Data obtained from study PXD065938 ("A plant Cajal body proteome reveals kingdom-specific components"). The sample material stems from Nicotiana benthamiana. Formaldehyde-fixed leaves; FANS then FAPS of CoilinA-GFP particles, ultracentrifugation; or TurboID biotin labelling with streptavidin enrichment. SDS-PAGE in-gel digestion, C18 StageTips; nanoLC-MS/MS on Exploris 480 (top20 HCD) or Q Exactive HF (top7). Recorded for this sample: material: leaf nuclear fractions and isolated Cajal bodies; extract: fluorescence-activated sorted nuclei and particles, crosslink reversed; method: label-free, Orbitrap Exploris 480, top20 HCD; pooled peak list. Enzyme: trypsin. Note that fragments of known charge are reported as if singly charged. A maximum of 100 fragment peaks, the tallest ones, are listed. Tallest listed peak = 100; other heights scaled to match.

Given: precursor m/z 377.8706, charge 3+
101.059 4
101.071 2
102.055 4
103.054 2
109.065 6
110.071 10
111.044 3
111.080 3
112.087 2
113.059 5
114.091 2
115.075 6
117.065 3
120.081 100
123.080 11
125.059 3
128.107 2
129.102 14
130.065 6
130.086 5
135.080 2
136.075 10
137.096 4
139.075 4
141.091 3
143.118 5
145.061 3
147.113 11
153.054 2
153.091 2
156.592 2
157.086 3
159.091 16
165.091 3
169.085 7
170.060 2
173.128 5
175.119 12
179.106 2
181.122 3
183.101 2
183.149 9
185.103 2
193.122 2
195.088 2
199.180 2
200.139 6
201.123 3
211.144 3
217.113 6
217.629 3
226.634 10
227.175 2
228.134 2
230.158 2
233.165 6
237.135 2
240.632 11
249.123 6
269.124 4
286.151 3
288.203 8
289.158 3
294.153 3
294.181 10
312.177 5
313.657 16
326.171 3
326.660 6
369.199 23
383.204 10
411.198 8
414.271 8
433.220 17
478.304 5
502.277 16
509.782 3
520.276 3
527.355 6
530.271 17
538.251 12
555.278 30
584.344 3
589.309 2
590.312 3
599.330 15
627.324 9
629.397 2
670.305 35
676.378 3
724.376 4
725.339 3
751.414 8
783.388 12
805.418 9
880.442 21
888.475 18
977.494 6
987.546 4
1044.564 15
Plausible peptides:
- SGVHC(cam)LALFK	very high, 99%
PTMs: carbamidomethylation on C5 | Calculated mass: 1130.5907 Da | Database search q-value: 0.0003
Identified fragments: 147.113 = y1, 294.181 = y2, 478.304 = y4, 751.414 = y6, 888.475 = y7, 987.546 = y8, 1044.564 = y9, 145.061 = b2, 725.339 = b7, 129.102 = y1-H2O, 130.086 = y1-NH3, 117.065 = a2, 294.153 = GVH internal, 110.071 = H immonium, 120.081 = F immonium